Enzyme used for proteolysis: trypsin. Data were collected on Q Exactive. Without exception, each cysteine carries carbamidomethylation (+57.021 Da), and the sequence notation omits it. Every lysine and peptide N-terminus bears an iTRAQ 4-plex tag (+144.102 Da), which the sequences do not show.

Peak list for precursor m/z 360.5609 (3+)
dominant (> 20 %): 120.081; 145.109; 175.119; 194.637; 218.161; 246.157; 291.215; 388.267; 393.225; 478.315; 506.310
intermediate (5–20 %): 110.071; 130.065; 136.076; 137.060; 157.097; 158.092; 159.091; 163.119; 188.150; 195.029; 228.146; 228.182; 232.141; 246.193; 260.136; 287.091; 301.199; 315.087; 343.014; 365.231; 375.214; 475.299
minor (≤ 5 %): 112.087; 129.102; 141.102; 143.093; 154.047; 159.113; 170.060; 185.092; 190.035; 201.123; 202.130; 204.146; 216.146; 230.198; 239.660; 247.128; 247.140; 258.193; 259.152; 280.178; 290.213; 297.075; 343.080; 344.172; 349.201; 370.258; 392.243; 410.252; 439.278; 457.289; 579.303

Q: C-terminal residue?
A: Lysine, written K.

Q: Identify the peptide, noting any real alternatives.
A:
  TFIVSPK: 0.98

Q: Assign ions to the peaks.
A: 120.081 (F immonium) | 145.109 (cleaved tag) | 157.097 (SP-CO internal) | 185.092 (SP internal) | 194.637 (y2²⁺) | 218.161 (a1) | 246.157 (b1) | 291.215 (y1) | 365.231 (a2) | 370.258 (y2-H2O) | 375.214 (b2-H2O) | 388.267 (y2) | 393.225 (b2) | 457.289 (y3-H2O) | 475.299 (y3) | 478.315 (a3) | 506.310 (b3)

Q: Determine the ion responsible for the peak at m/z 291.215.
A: The ion y1 gives the peak at m/z 291.215; it corresponds to the last residue (K), charge 1+.

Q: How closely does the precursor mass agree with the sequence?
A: Error in ppm: -2.0 (calculated m/z 360.5616).

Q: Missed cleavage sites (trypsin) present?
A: None.

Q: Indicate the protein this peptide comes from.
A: Leucine rich repeat containing 37 (Lrrc37, A2A9H6), residues 81 to 87.